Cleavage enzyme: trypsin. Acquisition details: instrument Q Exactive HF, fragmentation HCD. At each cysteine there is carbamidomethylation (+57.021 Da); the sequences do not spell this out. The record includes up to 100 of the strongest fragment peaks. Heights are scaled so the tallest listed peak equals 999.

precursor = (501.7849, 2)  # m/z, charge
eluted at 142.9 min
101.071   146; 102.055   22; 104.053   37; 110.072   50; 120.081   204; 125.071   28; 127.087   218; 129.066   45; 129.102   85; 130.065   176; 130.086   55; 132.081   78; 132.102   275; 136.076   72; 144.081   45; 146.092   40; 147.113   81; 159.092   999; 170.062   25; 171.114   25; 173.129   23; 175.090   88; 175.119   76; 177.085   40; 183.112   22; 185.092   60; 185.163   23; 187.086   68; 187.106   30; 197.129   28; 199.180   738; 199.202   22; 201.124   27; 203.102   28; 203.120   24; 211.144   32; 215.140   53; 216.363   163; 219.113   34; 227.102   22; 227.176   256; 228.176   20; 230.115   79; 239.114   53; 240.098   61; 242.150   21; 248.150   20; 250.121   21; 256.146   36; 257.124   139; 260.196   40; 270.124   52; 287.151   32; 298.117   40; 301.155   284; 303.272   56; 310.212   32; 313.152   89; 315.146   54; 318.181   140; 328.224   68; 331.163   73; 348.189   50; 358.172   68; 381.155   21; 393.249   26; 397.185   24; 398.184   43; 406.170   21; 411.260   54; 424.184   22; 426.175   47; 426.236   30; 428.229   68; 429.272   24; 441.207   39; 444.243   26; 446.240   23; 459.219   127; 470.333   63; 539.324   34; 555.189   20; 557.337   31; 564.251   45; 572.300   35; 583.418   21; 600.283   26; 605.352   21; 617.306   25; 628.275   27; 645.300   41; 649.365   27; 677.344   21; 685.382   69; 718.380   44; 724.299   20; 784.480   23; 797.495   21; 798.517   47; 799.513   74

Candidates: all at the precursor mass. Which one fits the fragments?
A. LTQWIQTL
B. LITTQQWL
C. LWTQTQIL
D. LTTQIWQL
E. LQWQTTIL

Choose B, LITTQQWL.

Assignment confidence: 0.99
Marked peaks: Imm-Q (101.071) | y1 (132.102) | Imm-W (159.092) | a2 (199.180) | b2 (227.176) | b3-H2O (310.212) | internal-TTQ-H2O (313.152) | y2 (318.181) | b3 (328.224) | internal-TTQ (331.163) | internal-TQQ (358.172) | b4-H2O (411.260) | y3-H2O (428.229) | b4 (429.272) | internal-ITTQ (444.243) | y3 (446.240) | internal-TTQQ (459.219) | b5-H2O (539.324) | b6 (685.382)